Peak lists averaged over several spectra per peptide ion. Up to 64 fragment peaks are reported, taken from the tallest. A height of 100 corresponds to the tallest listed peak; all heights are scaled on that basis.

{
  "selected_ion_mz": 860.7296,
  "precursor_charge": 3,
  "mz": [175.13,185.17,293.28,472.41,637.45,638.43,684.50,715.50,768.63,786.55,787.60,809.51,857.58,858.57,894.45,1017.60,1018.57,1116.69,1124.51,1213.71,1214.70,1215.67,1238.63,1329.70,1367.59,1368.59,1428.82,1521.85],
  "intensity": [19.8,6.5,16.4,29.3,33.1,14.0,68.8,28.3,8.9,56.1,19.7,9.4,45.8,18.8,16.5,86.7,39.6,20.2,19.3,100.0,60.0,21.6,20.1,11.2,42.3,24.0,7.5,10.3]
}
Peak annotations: 175.13 y1, 472.41 y4, 715.50 y6, 786.55 y7, 857.58 y8, 1017.60 y9, 1116.69 y10, 1213.71 y11, 637.45 b5, 894.45 b8, 1124.51 b10, 1238.63 b11, 1367.59 b12, 684.50 b12^2+, 638.43 b5 iso1, 787.60 y7 iso1, 858.57 y8 iso1, 1018.57 y9 iso1, 1214.70 y11 iso1, 1368.59 b12 iso1
Potential peptides:
1. HRDLDAEGDDNEPVC(cam)AAQDALLR: 0.99
Modified residues: carbamidomethylation on C15 | Chemical formula: C104H166N34O41S | Calculated monoisotopic mass: 2579.1670 Da | Matched intensity: 89% | Bond coverage: 12 of 22

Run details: This sample is of Zea mays origin. Which fragmentation method? HCD. MS2 resolution: low (0.5 m/z tolerance).